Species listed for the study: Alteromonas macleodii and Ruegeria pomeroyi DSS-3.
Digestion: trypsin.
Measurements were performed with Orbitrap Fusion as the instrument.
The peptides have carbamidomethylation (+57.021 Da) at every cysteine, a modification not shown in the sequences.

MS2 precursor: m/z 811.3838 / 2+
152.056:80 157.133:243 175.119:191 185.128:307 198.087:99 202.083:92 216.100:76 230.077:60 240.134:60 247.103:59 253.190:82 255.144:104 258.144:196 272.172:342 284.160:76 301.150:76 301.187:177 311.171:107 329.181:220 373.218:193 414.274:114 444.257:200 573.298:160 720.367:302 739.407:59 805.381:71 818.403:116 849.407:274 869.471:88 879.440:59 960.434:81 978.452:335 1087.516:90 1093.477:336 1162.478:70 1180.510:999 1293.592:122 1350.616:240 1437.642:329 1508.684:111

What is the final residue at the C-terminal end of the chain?
Arginine, R.

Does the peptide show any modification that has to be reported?
None.

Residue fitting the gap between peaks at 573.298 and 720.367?
The spacing of 147.069 matches phenylalanine (F), whose residue mass is 147.068.

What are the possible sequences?
  IASGLSDEEFEATPR, 90%

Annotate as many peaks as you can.
  1180.51 y10+
  272.17 y2+
  1093.48 y9+
  978.45 y8+
  1437.64 y13+
  185.13 b2+
  720.37 y6+
  849.41 y7+
  157.13 a2+
  1350.62 b13+
  329.18 b4+
  444.26 y4+
  258.14 int(SGL)
  373.22 y3+
  175.12 y1+
  301.19 a4+
  573.30 y5+
  1293.59 y11+
  1508.68 y14+
  311.17 b4-H2O+
  255.14 y2-NH3+
  198.09 int(ASG-H2O)
  960.43 y8-H2O+
  216.10 int(ASG)
  240.13 int(SGL-H2O)

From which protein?
Methyltransferase (SPO2750, Q5LPU9, Ruegeria pomeroyi), residues 217 to 231.

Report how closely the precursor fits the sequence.
With a calculated m/z of 811.3888, the error comes to -6.2 ppm.

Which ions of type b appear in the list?
b2, b4 and b13.